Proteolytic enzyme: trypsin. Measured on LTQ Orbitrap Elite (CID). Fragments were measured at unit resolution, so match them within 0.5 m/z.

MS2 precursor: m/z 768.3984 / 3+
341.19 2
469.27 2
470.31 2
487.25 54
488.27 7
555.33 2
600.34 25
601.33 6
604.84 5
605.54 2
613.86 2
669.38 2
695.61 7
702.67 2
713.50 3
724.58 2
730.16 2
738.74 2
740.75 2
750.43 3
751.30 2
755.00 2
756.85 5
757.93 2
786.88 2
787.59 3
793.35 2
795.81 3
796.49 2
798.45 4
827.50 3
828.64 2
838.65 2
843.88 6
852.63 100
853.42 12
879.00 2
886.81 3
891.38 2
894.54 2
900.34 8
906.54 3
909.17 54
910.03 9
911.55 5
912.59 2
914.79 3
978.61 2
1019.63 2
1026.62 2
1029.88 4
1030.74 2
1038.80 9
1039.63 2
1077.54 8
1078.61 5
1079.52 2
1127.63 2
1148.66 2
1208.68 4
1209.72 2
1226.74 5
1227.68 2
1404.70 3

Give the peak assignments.
m/z 469.27: y4-H2O
m/z 487.25: y4
m/z 488.27: y4 M+1
m/z 555.33: b10-H2O^2
m/z 600.34: y5
m/z 601.33: y5 M+1
m/z 604.84: b11-H2O^2
m/z 669.38: b6
m/z 713.50: y6
m/z 786.88: b14-H2O^2
m/z 798.45: b7
m/z 827.50: y7
m/z 828.64: y7 M+1
m/z 852.63: b15^2
m/z 894.54: b8-NH3
m/z 909.17: b16^2
m/z 911.55: b8
m/z 912.59: b8 M+1
m/z 1026.62: b9
m/z 1038.80: y18^2
m/z 1077.54: y9
m/z 1078.61: y9 M+1
m/z 1127.63: b10
m/z 1208.68: b11-H2O
m/z 1209.72: b11-H2O M+1
m/z 1226.74: b11
m/z 1227.68: b11 M+1

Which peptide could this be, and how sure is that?
NIAQELELDTVYSNLLPNEK [0.99]

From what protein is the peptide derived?
K/Mg/Cd/Cu/Zn/Na/Ca/Na/H-transporting P-type ATPase (cadA, A0AB74R2C8), residues 651 to 670; number of other genes with the same peptide: 1.